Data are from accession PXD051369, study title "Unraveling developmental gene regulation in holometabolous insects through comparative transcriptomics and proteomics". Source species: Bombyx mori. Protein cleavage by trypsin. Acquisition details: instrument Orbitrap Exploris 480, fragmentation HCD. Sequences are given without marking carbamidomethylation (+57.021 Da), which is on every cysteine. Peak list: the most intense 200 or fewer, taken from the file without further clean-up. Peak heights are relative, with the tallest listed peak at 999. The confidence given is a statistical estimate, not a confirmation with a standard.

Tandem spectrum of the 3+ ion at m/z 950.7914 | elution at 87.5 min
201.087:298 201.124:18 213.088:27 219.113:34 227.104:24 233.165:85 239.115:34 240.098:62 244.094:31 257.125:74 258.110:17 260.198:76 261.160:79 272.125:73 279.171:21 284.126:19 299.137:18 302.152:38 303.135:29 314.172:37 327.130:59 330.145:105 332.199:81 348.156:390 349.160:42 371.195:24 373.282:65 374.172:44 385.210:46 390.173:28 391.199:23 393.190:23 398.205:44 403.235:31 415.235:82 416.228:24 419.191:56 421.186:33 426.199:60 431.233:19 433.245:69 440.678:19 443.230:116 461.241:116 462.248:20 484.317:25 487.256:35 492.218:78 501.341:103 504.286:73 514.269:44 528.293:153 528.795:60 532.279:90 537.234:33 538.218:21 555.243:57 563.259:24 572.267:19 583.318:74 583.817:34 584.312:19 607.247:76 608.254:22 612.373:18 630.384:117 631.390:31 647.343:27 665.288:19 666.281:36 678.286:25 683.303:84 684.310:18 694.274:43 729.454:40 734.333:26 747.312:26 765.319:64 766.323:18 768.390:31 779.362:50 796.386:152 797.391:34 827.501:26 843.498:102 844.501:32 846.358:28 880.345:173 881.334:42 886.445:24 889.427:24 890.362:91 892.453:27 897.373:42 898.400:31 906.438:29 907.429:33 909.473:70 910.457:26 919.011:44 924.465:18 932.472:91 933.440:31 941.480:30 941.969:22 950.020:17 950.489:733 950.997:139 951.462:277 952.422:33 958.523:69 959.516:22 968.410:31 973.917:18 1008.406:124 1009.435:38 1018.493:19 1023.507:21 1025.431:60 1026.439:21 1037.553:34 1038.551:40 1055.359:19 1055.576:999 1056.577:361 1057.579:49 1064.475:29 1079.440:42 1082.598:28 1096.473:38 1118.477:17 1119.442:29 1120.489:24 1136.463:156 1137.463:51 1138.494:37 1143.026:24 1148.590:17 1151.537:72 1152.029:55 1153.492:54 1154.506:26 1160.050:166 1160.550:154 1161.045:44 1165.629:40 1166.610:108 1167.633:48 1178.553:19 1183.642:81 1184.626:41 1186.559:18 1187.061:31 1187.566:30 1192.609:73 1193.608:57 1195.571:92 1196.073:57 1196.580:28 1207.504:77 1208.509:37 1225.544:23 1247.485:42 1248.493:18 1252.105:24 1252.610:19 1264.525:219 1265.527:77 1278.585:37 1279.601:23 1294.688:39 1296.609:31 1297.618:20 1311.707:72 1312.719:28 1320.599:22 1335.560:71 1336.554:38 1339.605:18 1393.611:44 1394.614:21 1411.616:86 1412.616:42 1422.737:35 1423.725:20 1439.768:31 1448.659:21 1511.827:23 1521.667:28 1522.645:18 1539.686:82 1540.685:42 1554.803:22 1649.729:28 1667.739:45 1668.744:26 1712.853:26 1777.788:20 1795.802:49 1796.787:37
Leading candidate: EAFLAPADHADSADQQQPDNVEQLIK
How sure: 0.99
Molecular formula: C122H188N34O45; Theoretical neutral mass: 2849.3468 Da; Backbone bonds with an ion: 18 of 25; Precursor neutral mass: 2849.352 Da
Labelled peaks: b2 201.087; int. PD 213.088; int. AF 219.113; int. FL-CO 233.165; int. EQ-H2O 240.098; int. DQ 244.094; int. QQ 257.125; int. EQ 258.110; y2 260.198; int. FL 261.160; int. PAD 284.126; int. PDN 327.130; b3-H2O 330.145; int. AFL 332.199; b3 348.156; b3 M+1 349.160; int. EQL 371.195; y3 373.282; int. AFLA 403.235; int. PADH 421.186; int. PDNV 426.199; a4 433.245; b4-H2O 443.230; b4 461.241; b4 M+1 462.248; y4-NH3 484.317; int. PADHA 492.218; y4 501.341; a5 504.286; b5-H2O 514.269; y9++ 528.293; y9++ M+1 528.795; b5 532.279; int. PDNVE 555.243; y10-H2O++ 583.318; y10-H2O++ M+1 583.817; int. PADHAD 607.247; int. PADHAD M+1 608.254; y5-H2O 612.373; y5 630.384; y5 M+1 631.390; y11-H2O++ 647.343; int. PDNVEQ 683.303; int. PDNVEQ M+1 684.310; y6 729.454; y7 843.498; y7 M+1 844.501; b17++ 898.400; y8 958.523; y18++ 1018.493; y9-NH3 1038.551; y9 1055.576; y9 M+1 1056.577; y9 M+2 1057.579; y21-NH3++ 1151.537; y21-NH3++ M+1 1152.029; y21++ 1160.050; y21++ M+1 1160.550; y21++ M+2 1161.045; y10-H2O 1165.629; y10-NH3 1166.610; y10 1183.642; y22-H2O++ 1186.559; y22-NH3++ 1187.061; y22-NH3++ M+1 1187.566; y22++ 1195.571; y22++ M+1 1196.073; y22++ M+2 1196.580; b12 1225.544; y23++ 1252.105; y23++ M+1 1252.610; b13-H2O 1278.585; y11 1311.707; y11 M+1 1312.719; b14-H2O 1393.611; b14-H2O M+1 1394.614; b14 1411.616; b14 M+1 1412.616; y12-NH3 1422.737; y12 1439.768; b15-H2O 1521.667; b15-NH3 1522.645; b15 1539.686; b15 M+1 1540.685; b16-H2O 1649.729; b16 1667.739; b16 M+1 1668.744; y15 1712.853; b17-H2O 1777.788; b17 1795.802